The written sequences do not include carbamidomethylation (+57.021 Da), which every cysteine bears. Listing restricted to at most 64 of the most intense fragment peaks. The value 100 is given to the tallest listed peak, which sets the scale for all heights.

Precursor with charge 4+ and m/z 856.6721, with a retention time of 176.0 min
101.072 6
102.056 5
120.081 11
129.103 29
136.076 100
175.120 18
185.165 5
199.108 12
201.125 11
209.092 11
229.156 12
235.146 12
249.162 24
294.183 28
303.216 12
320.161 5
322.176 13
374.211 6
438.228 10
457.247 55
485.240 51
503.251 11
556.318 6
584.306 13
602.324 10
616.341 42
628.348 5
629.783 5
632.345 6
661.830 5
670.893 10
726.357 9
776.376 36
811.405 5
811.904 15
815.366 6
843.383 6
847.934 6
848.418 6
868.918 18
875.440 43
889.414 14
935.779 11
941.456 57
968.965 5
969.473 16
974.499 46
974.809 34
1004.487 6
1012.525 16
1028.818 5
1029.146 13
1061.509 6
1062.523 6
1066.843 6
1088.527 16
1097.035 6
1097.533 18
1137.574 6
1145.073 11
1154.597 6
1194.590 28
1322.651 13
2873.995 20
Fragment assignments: 175.120: y1, 303.216: y2, 616.341: y5, 776.376: y6, 875.440: y7, 438.228: y7^2, 974.499: y8, 1137.574: y9, 1194.590: y10, 1322.651: y11, 661.830: y11^2, 726.357: y12^2, 811.405: y14^2, 868.918: y15^2, 968.965: y17^2, 1004.487: y18^2, 1061.509: y19^2, 1097.035: y20^2, 889.414: y24^3, 941.456: y26^3, 1028.818: y28^3, 503.251: b4, 602.324: b5, 1088.527: y20-NH3^2, 209.092: b2-H2O, 322.176: b3-H2O, 485.240: b4-H2O, 584.306: b5-H2O, 102.056: a1, 199.108: a2, 201.125: int(TV), 320.161: int(YVG), 101.072: Imm-Q, 136.076: Imm-Y, 1029.146: y28^3 13C
Best hit: EPLYVGVDDDKANATVDGLEQGYVVCPSEKR (prob. 99%)
Mass error: +8.5 ppm
Backbone bonds with an ion: 20 of 30
Measured neutral mass: 3422.659 Da
Order taken from the database: E1-L3, G6-V7, D8-K11, T15-V16, G18-L19, P27-E29

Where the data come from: Origin (species): Homo sapiens. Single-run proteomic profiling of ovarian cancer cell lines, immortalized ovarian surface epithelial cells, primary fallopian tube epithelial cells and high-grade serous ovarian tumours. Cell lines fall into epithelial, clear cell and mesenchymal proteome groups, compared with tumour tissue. Experimental condition: material: cell line; strain: TYKNU. The digestion used trypsin. MS2 fragmentation method: HCD.